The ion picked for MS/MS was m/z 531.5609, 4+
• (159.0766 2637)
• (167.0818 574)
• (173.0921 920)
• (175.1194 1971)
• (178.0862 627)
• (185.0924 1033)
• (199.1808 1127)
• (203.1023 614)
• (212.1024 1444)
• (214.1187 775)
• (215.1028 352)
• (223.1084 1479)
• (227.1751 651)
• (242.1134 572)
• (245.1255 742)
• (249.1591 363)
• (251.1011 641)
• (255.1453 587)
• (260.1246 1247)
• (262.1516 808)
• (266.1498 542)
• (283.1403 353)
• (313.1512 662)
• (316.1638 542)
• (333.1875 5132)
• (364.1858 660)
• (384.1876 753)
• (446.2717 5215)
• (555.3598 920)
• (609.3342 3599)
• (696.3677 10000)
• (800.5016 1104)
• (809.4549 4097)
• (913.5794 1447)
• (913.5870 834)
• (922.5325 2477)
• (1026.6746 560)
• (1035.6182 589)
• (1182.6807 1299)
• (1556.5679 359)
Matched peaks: 159.0766 internal AS | 167.0818 internal PS-H2O | 173.0921 internal AT | 175.1194 y1 | 185.0924 internal PS | 199.1808 internal IL-CO | 212.1024 b3-H2O | 223.1084 internal SY-CO | 227.1751 internal IL | 242.1134 internal SAT-H2O | 245.1255 y2-NH3 | 251.1011 internal SY | 260.1246 internal SAT | 262.1516 y2 | 283.1403 b4-H2O | 316.1638 y3-NH3 | 333.1875 y3 | 364.1858 internal ISY | 384.1876 b5-H2O | 446.2717 y4 | 609.3342 y5 | 696.3677 y6 | 809.4549 y7 | 922.5325 y8 | 1035.6182 y9 | 1182.6807 y10
Peptide: AASATPSVKKFILISYLASR (firm)
Chemical formula: C98H163N25O27; Calculated monoisotopic mass: 2122.2150 Da; Matched intensity: 84%; Bonds covered: 10 of 19; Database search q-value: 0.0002; Measured neutral mass: 2122.214 Da; Order not fixed by the main ion series: A1-K10

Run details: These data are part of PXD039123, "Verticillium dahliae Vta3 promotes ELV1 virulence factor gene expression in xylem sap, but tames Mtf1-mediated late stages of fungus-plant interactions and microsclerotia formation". Material from Verticillium dahliae JR2 was analysed. For digestion, trypsin was used. Spectrometer: Q Exactive HF. The software merged each recognised isotope cluster into one peak at charge 1.